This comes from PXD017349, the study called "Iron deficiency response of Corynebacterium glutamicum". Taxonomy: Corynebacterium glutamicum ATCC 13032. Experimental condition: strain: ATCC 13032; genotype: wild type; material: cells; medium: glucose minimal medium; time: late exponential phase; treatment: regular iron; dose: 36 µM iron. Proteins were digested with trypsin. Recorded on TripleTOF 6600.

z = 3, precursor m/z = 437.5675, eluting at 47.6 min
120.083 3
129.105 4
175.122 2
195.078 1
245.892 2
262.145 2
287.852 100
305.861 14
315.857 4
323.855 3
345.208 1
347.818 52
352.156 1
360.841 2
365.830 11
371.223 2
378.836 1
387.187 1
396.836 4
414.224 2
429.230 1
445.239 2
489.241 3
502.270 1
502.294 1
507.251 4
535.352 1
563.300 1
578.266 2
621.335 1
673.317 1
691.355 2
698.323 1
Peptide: GGFKGMLLGSTSR
Estimated probability: 90%
Modified residues: none
Molecular formula: C56H95N17O17S
Theoretical neutral mass: 1309.6813 Da
Error: -0.4 ppm
Matched intensity: 8%
Protein's organism: Corynebacterium glutamicum
Observed mass: 1309.681 Da
Stretches of unproven order: G1-M6, G9-S12
What each peak is: 175.122 y1; 507.251 y5; 578.266 b6; 691.355 b7; 489.241 y5-H2O; 429.230 b5-H2O; 120.083 F immonium